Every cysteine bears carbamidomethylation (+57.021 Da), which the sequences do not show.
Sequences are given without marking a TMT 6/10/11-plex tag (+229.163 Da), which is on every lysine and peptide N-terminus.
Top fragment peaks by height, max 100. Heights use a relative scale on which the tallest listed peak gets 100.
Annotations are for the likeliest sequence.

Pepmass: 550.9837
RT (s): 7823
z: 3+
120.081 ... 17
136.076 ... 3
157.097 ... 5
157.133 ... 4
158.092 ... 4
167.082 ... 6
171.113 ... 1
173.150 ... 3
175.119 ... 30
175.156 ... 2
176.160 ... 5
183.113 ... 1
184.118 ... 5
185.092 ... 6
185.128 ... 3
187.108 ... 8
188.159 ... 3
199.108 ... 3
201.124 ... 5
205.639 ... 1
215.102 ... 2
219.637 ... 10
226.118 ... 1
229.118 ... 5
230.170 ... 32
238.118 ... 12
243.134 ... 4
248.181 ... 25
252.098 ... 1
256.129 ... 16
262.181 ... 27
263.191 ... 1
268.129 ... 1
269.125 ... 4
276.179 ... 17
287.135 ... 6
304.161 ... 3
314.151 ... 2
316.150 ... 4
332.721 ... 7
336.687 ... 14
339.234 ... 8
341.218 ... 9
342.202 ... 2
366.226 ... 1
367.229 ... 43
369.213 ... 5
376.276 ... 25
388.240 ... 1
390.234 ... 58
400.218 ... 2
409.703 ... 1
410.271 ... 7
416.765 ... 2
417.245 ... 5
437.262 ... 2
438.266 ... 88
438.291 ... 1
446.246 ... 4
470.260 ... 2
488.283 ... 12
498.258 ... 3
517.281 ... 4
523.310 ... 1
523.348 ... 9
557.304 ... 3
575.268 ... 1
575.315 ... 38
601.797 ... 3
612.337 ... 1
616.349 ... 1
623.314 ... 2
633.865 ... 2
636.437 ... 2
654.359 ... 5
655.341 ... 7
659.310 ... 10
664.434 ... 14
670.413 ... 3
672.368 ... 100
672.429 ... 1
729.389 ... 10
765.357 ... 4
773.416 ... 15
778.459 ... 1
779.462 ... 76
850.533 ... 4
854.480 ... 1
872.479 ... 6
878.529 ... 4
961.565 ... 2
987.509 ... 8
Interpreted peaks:
157.097: internal PS-CO
157.133: internal AL-CO
158.092: y1-NH3
167.082: internal PS-H2O
171.113: internal TP-CO
175.119: y1
183.113: internal VT-H2O
184.118: b1++
185.092: internal PS
185.128: internal AL
187.108: internal DV-CO
199.108: internal TP
201.124: internal VT
215.102: internal DV
219.637: b2++
229.118: internal LD
230.170: whole tag
238.118: internal PSA-H2O
243.134: internal IE
256.129: internal PSA
276.179: b3++
287.135: y2-NH3
304.161: y2
316.150: internal DVT
332.721: b4++
336.687: y6++
339.234: a1
342.202: internal LLD
367.229: b1
369.213: internal PSAI
390.234: b5++
400.218: y3-NH3
410.271: a2
417.245: y3
438.266: b2
488.283: y4
498.258: internal PSAIE
557.304: y5-H2O
575.315: y5
636.437: a4
654.359: y6-H2O
655.341: y6-NH3
664.434: b4
672.368: y6
773.416: y7
779.462: b5
850.533: a6
854.480: y8-H2O
872.479: y8
878.529: b6
961.565: b7-H2O
987.509: y9
Leading candidate: HALLDVTPSAIER (prob. 99%)
Modified residues: only the fixed ones
Elemental formula: C70[13C]4H124N19[15N]O22
Monoisotopic mass: 1649.9304 Da
Error: -0.7 ppm
Intensity explained: 79%
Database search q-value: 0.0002
Protein match: Tight junction protein ZO-3 (TJP3, O95049)
Species: Homo sapiens
Residues the ladder does not order: none

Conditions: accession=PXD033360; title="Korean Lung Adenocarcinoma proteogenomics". Origin (species): Homo sapiens. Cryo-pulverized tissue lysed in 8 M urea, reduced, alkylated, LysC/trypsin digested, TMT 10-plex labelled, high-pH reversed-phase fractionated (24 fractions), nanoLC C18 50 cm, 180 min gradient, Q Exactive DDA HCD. Conditions of this sample: material: lung tissue; clinical group: never-smoker lung adenocarcinoma without EGFR or ALK alteration; extract: tryptic peptides, high-pH reversed-phase fraction, global proteome; fraction: 19. Protease: trypsin. Mass spectrometer: Q Exactive. Fragmentation method: HCD.